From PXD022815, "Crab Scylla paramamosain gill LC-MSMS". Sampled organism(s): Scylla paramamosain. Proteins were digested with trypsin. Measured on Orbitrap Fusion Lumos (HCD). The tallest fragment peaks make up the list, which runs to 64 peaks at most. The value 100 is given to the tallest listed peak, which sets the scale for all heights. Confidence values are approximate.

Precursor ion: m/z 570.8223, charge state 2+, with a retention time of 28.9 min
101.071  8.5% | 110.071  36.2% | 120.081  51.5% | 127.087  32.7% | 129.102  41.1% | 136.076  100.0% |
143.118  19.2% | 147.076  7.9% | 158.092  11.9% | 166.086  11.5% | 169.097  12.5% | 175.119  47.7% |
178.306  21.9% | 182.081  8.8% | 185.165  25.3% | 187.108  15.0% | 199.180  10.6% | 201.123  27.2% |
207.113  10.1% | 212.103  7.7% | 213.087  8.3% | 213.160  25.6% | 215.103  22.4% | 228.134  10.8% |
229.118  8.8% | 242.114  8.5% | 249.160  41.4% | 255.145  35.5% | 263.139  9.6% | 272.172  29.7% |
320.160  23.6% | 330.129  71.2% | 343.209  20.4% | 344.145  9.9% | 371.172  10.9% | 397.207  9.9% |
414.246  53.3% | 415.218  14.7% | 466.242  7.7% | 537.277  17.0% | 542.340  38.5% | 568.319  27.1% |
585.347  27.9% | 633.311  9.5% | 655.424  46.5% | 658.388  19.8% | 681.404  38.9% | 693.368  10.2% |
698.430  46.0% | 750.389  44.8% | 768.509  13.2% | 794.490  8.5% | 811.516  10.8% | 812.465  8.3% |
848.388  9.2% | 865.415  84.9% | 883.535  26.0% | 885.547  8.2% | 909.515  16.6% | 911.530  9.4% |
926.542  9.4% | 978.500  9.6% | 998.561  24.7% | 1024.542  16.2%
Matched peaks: 330.129 -> b3 | 414.246 -> y4 | 175.119 -> y1 | 698.430 -> y6 | 681.404 -> y6-NH3 | 255.145 -> y2-NH3 | 272.172 -> y2 | 585.347 -> y5 | 568.319 -> y5-NH3 | 215.103 -> b2 | 343.209 -> y3 | 909.515 -> y8-NH3 | 1024.542 -> y9-NH3 | 187.108 -> a2 | 158.092 -> y1-NH3 | 811.516 -> y7 | 344.145 -> internal-DDI | 926.542 -> y8 | 794.490 -> y7-NH3
Plausible peptides:
1) VDDILK(carb)AAPR (fairly confident)
PTMs: carbamylation on K6 | Chemical formula: C49H85N15O16 | Theoretical neutral mass: 1139.6299 Da | Mass error: +0.2 ppm | Backbone bonds with an ion: 8 of 9 | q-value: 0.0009 | Protein match: T-complex protein 1 subunit beta (O3P69_019306, A0AAW0SX82) | Protein's organism: Scylla paramamosain | Precursor neutral mass: 1139.630 Da | Residues whose order the peaks leave open: V1-D2